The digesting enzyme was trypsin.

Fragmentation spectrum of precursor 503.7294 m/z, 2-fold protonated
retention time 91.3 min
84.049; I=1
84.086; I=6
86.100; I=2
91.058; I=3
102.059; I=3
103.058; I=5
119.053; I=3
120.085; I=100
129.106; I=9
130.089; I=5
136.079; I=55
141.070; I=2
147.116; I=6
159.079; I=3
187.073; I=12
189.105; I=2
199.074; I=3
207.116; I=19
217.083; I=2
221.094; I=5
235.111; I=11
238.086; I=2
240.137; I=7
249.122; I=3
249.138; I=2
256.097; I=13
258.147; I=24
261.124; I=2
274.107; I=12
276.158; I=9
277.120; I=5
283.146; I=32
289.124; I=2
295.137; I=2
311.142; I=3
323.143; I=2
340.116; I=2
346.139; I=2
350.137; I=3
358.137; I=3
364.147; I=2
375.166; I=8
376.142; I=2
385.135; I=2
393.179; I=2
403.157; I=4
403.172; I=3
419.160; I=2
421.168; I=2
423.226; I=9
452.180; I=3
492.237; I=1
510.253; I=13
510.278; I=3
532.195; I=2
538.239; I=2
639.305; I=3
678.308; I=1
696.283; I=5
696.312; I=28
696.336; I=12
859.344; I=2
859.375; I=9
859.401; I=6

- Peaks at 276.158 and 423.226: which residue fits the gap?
  The distance between the peaks is 147.068, which fits the residue mass of phenylalanine (F), 147.068.

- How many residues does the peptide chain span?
  8 residues long.

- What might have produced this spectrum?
  FYGESFEK
Probability correct: 99%

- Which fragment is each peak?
  - 120.09: immonium F
- 130.09: y(1)-17
- 136.08: immonium Y
- 147.12: y(1)
- 258.15: y(2)-18
- 274.11: internal-GES
- 276.16: y(2)
- 283.15: a(2)
- 311.14: b(2)
- 350.14: internal-YGE
- 423.23: y(3)
- 492.24: y(4)-18
- 510.25: y(4)
- 639.31: y(5)
- 678.31: y(6)-18
- 696.31: y(6)
- 859.38: y(7)